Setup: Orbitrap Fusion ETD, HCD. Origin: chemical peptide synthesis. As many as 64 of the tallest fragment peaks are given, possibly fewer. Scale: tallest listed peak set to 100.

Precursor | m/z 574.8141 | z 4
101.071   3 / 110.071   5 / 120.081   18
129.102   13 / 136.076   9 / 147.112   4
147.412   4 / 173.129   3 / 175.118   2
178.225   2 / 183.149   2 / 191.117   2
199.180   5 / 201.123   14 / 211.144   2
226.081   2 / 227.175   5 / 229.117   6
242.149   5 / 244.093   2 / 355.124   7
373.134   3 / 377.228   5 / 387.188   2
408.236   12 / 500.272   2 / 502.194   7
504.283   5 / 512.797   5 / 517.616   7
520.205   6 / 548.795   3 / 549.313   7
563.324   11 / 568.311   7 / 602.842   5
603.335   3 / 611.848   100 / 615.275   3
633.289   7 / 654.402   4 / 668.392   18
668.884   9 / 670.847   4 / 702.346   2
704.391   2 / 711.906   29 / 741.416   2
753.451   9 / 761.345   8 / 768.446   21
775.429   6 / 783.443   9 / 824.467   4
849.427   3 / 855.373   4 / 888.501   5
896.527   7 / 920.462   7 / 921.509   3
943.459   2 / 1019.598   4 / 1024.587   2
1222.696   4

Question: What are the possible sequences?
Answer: ENEFLQLSLPTQLEKTHIR (confidence 99%)

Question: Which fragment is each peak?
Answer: 101.071 imm. Q; 110.071 imm. H; 120.081 imm. F; 173.129 int. LS-CO; 175.118 y(1); 183.149 int. LP-CO; 201.123 int. LS; 211.144 int. LP; 226.081 b(2)-H2O; 242.149 int. LQ; 244.093 b(2); 355.124 b(3)-H2O; 373.134 b(3); 408.236 y(10)^3; 502.194 b(4)-H2O; 504.283 y(8)-NH3^2; 512.797 y(8)^2; 520.205 b(4); 563.324 y(9)^2; 602.842 y(10)-H2O^2; 603.335 y(10)-NH3^2; 611.848 y(10)^2; 615.275 b(5)-H2O; 633.289 b(5); 654.402 y(5); 668.392 y(11)^2; 668.884 y(11)^2 isotope; 711.906 y(12)^2; 761.345 b(6); 768.446 y(13)^2; 783.443 y(6); 896.527 y(7); 943.459 b(8)-H2O; 1024.587 y(8); 1222.696 y(10)

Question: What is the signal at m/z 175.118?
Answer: m/z 175.118 is due to y(1), that is, the last residue (R), charge 1+.